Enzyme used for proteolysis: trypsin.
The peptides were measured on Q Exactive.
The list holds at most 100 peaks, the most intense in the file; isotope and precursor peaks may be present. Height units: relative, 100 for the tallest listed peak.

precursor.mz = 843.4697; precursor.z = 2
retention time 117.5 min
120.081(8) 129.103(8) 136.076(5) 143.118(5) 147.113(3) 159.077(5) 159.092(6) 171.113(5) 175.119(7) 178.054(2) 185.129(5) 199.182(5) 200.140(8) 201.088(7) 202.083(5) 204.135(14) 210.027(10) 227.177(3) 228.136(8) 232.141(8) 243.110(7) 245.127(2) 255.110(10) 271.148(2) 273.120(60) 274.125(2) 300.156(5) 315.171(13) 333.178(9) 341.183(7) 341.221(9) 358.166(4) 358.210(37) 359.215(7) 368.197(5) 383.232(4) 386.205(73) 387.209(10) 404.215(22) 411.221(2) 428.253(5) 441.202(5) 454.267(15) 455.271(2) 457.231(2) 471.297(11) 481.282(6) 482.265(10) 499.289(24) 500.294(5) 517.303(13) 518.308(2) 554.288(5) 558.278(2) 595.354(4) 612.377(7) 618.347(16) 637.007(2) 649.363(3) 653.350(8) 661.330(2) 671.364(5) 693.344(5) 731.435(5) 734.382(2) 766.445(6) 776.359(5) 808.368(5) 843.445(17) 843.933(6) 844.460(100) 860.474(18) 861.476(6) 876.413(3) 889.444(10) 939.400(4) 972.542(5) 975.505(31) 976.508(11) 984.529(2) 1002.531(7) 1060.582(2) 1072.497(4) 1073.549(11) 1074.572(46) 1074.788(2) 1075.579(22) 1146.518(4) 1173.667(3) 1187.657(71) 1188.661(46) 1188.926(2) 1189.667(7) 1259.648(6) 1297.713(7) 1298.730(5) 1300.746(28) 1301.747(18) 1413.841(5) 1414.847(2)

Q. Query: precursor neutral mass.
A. The calculation (m/z − 1.00728) × 2 returns 1684.925 Da.

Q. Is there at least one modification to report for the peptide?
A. The answer is no.

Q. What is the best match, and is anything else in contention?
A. ASNLIIVDELTLAEGK, almost certain, 99%

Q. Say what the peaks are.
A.
| m/z | ion |
|---|---|
| 129.103 | y1-H2O |
| 147.113 | y1 |
| 159.077 | b2 |
| 185.129 | int(LA) |
| 199.182 | int(LI-CO) |
| 200.140 | int(NL-CO) |
| 201.088 | int(AE) |
| 202.083 | int(SN) |
| 204.135 | y2 |
| 227.177 | int(LI) |
| 228.136 | int(NL) |
| 245.127 | a3 |
| 255.110 | b3-H2O |
| 273.120 | b3 |
| 274.125 | b3 13C |
| 315.171 | y3-H2O |
| 333.178 | y3 |
| 341.221 | int(NLI) |
| 358.210 | a4 |
| 359.215 | a4 13C |
| 368.197 | b4-H2O |
| 386.205 | b4 |
| 387.209 | b4 13C |
| 404.215 | y4 |
| 428.253 | int(SNLI) |
| 457.231 | int(IVDE) |
| 471.297 | a5 |
| 481.282 | b5-H2O |
| 482.265 | b5-NH3 |
| 499.289 | b5 |
| 500.294 | b5 13C |
| 517.303 | y5 |
| 518.308 | y5 13C |
| 595.354 | b6-NH3 |
| 612.377 | b6 |
| 618.347 | y6 |
| 731.435 | y7 |
| 860.474 | y8 |
| 861.476 | y8 13C |
| 975.505 | y9 |
| 976.508 | y9 13C |
| 1074.572 | y10 |
| 1075.579 | y10 13C |
| 1187.657 | y11 |
| 1188.661 | y11 13C |
| 1189.667 | y11 13C2 |
| 1300.746 | y12 |
| 1301.747 | y12 13C |

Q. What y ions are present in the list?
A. y1, y2, y3, y4, y5, y6, y7, y8, y9, y10, y11 and y12.